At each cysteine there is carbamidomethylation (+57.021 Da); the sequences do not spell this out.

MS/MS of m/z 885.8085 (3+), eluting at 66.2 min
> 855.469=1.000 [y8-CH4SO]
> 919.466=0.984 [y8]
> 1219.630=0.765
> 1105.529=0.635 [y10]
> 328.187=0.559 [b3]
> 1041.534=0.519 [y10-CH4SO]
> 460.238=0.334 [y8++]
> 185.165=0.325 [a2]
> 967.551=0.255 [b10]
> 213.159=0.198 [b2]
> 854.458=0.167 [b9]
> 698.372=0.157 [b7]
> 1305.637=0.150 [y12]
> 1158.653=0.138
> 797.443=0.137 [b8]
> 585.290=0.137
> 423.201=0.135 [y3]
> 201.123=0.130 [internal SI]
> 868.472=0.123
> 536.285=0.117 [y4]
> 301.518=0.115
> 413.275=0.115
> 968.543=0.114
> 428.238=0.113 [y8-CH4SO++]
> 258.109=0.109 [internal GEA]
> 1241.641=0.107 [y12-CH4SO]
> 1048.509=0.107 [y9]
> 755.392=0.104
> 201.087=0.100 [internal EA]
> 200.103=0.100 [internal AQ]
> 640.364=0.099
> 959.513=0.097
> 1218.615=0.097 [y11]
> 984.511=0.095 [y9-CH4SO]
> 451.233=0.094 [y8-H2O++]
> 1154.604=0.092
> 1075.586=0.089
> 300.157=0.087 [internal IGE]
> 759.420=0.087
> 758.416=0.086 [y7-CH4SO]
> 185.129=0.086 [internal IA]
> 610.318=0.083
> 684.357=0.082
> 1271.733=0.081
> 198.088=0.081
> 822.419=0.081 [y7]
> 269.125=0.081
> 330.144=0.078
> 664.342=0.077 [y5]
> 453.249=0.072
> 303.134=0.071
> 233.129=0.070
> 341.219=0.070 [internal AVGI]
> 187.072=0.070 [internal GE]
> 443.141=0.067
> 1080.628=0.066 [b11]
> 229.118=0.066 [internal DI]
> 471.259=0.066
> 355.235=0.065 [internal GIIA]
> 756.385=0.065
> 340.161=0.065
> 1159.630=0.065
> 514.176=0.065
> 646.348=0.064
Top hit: LVDIGEAVGIIAAQSIGEPGTQLTM(ox)R (secure)
Elemental formula: C114H195N31O39S; Monoisotopic mass: 2654.3949 Da; Precursor mass error: +3.3 ppm; Bond coverage: 16 of 25; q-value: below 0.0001; Protein: DNA-directed RNA polymerase subunit beta' (rpoC, A0ABY6I9X6); Position in protein: 982-1007

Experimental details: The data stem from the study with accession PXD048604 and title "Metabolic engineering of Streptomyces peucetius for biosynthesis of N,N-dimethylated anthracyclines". Species of origin: Streptomyces peucetius subsp. caesius. Proteolytic enzyme: trypsin. Tandem mass spectra were obtained on Q Exactive HF by means of HCD fragmentation.